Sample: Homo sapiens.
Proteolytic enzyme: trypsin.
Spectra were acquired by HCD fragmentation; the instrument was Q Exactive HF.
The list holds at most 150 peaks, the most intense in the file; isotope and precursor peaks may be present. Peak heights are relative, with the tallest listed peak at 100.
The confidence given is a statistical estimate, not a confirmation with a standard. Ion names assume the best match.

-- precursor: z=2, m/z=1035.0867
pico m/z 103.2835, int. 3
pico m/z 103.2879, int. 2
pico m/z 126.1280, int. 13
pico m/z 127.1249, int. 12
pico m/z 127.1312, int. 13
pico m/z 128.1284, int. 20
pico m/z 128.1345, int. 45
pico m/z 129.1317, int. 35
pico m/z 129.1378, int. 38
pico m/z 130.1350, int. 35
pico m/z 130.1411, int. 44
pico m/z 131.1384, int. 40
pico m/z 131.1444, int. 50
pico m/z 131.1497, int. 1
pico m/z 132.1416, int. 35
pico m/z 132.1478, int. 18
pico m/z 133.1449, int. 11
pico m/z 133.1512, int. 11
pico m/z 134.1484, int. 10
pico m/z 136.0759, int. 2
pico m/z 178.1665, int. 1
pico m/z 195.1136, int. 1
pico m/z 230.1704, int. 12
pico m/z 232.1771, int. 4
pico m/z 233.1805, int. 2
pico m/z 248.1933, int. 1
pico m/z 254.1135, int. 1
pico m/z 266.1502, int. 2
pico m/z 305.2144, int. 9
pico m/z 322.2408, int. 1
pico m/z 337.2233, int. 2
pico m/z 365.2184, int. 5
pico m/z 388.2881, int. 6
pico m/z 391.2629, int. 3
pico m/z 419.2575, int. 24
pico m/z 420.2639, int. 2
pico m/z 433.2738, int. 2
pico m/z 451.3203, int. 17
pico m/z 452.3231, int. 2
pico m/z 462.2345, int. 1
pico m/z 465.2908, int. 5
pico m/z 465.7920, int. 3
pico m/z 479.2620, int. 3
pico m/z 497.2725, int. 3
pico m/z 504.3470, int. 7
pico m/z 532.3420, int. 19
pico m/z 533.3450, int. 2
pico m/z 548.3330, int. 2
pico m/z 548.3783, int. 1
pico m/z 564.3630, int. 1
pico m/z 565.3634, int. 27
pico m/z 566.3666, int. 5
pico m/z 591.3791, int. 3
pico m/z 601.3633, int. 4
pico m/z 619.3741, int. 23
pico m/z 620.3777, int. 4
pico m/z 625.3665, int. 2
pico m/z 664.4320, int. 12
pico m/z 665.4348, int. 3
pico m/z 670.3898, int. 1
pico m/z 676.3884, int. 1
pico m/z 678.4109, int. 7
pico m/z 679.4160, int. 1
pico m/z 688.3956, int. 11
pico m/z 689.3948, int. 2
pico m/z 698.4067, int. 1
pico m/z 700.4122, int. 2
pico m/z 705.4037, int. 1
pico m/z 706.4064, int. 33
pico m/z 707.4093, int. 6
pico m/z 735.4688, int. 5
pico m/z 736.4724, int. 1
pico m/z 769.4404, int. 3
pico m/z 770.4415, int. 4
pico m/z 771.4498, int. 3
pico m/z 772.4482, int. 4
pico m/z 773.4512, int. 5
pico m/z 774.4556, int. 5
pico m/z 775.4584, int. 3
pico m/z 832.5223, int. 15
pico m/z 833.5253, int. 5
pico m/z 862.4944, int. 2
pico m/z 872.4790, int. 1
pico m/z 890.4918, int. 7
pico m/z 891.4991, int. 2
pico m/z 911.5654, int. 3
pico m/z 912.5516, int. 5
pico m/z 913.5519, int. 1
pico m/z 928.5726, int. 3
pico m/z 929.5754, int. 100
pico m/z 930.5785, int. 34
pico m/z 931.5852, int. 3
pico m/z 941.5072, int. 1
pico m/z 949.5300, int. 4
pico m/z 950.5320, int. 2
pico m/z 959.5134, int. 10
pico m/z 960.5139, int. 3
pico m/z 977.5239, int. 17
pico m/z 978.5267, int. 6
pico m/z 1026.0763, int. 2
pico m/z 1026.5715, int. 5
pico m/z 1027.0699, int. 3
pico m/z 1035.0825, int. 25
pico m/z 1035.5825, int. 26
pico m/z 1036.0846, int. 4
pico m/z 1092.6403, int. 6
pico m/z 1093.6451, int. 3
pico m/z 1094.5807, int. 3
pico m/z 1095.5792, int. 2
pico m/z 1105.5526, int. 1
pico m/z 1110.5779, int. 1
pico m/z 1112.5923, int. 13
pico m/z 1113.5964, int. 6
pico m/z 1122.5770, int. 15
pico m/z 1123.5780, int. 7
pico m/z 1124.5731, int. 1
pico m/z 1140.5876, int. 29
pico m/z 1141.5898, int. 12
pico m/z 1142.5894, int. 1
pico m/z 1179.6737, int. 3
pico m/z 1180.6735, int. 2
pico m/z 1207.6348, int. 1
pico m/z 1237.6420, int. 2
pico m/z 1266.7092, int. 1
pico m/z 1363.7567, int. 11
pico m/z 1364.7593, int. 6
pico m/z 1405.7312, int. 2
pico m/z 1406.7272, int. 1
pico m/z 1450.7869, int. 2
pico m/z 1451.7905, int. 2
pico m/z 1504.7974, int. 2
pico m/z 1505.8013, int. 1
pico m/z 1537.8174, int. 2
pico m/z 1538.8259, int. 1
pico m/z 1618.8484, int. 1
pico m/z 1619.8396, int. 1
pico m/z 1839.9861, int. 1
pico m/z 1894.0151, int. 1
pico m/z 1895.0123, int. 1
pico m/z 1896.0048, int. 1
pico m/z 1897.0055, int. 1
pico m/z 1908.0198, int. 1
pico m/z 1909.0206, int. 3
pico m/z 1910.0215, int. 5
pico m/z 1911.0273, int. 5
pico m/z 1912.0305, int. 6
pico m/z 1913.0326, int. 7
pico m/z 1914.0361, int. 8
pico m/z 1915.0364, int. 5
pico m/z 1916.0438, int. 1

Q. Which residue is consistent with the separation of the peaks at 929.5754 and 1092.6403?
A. The gap is 163.0649, which matches tyrosine (Y), residue mass 163.0633.

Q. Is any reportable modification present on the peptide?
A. Yes, list a TMTpro tag on the N-terminus and a TMTpro tag on K14.

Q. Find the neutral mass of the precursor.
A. 2068.159 Da [(m/z − 1.00728) × 2].

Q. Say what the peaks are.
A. y1 +K[+304.2071] = 451.32, y2 +N = 565.36, y3 +V = 664.43, y4 +A = 735.47, y5 +P = 832.52, y6 +P = 929.58, y7 +Y = 1092.64, y8 +S = 1179.67, y9 +S = 1266.71, y10 +P = 1363.76, y11 +S = 1450.79, y12 +S = 1537.82, b1 +[+304.2071]-N = 419.26, b2 +L = 532.34, b3 +S = 619.37, b4 +S = 706.41, b6 +PS = 890.49, b7 +S = 977.52, b8 +Y = 1140.59, b9 +P = 1237.64, b11 +PA = 1405.73, b12 +V = 1504.80, b13 +N = 1618.85, y2-NH3 = 548.33, y6-NH3 = 912.55, b3-H2O = 601.36, b4-H2O = 688.40, b6-H2O = 872.48, b7-H2O = 959.51, b8-H2O = 1122.58, a1 = 391.26, a2 = 504.35, a3 = 591.38, a4 = 678.41, a6 = 862.49, a7 = 949.53, a8 = 1112.59, prec-H2O 2+ = 1026.08, prec-NH3 2+ = 1026.57, prec 2+ = 1035.08, int. PP = 195.11, int. PPA = 266.15, int. PPAV = 365.22, int. PPAVN = 479.26, Y immonium = 136.08, cleaved tag = 305.21, tag reporter = 126.13, tag reporter = 127.12, tag reporter = 127.13, tag reporter = 128.13, tag reporter = 128.13, tag reporter = 129.13, tag reporter = 129.14, tag reporter = 130.14, tag reporter = 130.14, tag reporter = 131.14, tag reporter = 131.14, tag reporter = 131.15, tag reporter = 132.14, tag reporter = 132.15, tag reporter = 133.14, tag reporter = 133.15, tag reporter = 134.15, b1 13C = 420.26, y1 13C = 452.32, b2 13C = 533.35, y2 13C = 566.37, b3 13C = 620.38, y3 13C = 665.43, a4 13C = 679.42, b4-H2O 13C = 689.39, b4 13C = 707.41, y4 13C = 736.47, y5 13C = 833.53, b6 13C = 891.50, y6-NH3 13C = 913.55, y6 13C = 930.58, y6 13C2 = 931.59, a7 13C = 950.53, b7-H2O 13C = 960.51, b7 13C = 978.53, prec-NH3 2+ 13C = 1027.07, prec 2+ 13C = 1035.58, prec 2+ 13C2 = 1036.08, y7 13C = 1093.65, a8 13C = 1113.60, b8-H2O 13C = 1123.58, b8-H2O 13C2 = 1124.57, b8 13C = 1141.59, b8 13C2 = 1142.59, y8 13C = 1180.67, y10 13C = 1364.76, b11 13C = 1406.73, y11 13C = 1451.79, b12 13C = 1505.80, y12 13C = 1538.83, b13 13C = 1619.84

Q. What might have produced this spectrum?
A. {"[+304.2071]-NLSSPSSYPPAVNK[+304.2071]": "confident, 99%"}

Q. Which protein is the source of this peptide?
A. Isoform 2 of NADH dehydrogenase [ubiquinone] flavoprotein 3, mitochondrial (NDUFV3, P56181-2), residues 79 to 92.

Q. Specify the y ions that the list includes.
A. y1, y2, y3, y4, y5, y6, y7, y8, y9, y10, y11 and y12.

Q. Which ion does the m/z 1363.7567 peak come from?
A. m/z 1363.7567 is labelled y10, which refers to the last 10 residues (PSSYPPAVNK), charge 1+.